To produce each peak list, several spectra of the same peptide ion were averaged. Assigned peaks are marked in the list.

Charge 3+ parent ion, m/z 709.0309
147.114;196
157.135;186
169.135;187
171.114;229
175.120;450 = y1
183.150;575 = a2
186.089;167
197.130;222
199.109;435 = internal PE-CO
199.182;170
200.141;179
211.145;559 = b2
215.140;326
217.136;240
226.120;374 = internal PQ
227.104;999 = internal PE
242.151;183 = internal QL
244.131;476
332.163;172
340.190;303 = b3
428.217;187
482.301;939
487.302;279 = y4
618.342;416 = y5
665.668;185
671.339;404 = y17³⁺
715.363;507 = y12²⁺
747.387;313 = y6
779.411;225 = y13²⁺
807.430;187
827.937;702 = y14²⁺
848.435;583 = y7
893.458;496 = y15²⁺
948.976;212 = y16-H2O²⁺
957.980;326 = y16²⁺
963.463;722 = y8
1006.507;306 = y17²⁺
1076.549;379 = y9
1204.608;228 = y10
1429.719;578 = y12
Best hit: LPEMPKPQQLDTEMAQLR
ID confidence: almost certain
Mods: none | Formula: C91H153N25O29S2 | Bond coverage: 14 of 17 | From protein: Miniconductance mechanosensitive channel MscM (mscM, P39285) | Residues: 327-344 | Organism: Escherichia coli | Residues the ladder does not order: P7-Q8, A15-L17

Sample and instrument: The sample material stems from Escherichia coli. Acquired with HCD fragmentation.